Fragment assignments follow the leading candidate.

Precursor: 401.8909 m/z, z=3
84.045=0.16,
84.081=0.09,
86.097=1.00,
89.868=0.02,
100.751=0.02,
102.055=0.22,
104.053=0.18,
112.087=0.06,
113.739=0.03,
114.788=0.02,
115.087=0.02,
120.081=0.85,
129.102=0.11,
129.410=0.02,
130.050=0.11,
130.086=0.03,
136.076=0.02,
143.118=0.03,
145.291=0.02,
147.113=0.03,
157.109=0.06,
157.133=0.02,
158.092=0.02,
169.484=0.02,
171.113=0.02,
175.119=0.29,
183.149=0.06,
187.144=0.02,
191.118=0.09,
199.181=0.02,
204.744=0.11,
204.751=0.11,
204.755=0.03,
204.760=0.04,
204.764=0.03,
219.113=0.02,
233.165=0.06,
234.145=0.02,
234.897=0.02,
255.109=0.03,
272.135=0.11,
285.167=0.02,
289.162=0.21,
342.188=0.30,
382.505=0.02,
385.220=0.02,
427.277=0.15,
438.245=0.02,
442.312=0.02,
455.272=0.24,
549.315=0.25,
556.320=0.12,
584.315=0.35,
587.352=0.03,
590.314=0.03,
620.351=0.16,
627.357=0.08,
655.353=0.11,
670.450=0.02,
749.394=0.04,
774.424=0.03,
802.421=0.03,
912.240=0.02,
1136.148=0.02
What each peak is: 175.119 (y1 +R) | 289.162 (y2 +N) | 549.315 (y4 +FI) | 620.351 (y5 +A) | 749.394 (y6 +E) | 285.167 (b2 +RQ) | 342.188 (b3 +G) | 455.272 (b4 +L) | 584.315 (b5 +E) | 655.353 (b6 +A) | 802.421 (b7 +F) | 157.109 (y1-18) | 158.092 (y1-17) | 272.135 (y2-17) | 385.220 (y3-17) | 438.245 (b4-17) | 427.277 (a4) | 556.320 (a5) | 627.357 (a6) | 774.424 (a7) | 143.118 (internal GL-28) | 171.113 (internal GL) | 191.118 (internal AF-28) | 219.113 (internal AF) | 84.045 (imm E-18) | 86.097 (imm L/I) | 102.055 (imm E) | 112.087 (imm R-17) | 120.081 (imm F)
Rank 1: RQGLEAFINR (prob. 0.99)
Modified residues: none
Calculated mass: 1202.6520 Da
Error: -0.9 ppm
Intensity explained: 78%
Bond coverage: 8 of 9
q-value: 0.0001
Measured neutral mass: 1202.651 Da
Order taken from the database: R1-Q2

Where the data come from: Digestion protease: trypsin. Note that the instrument was Q Exactive.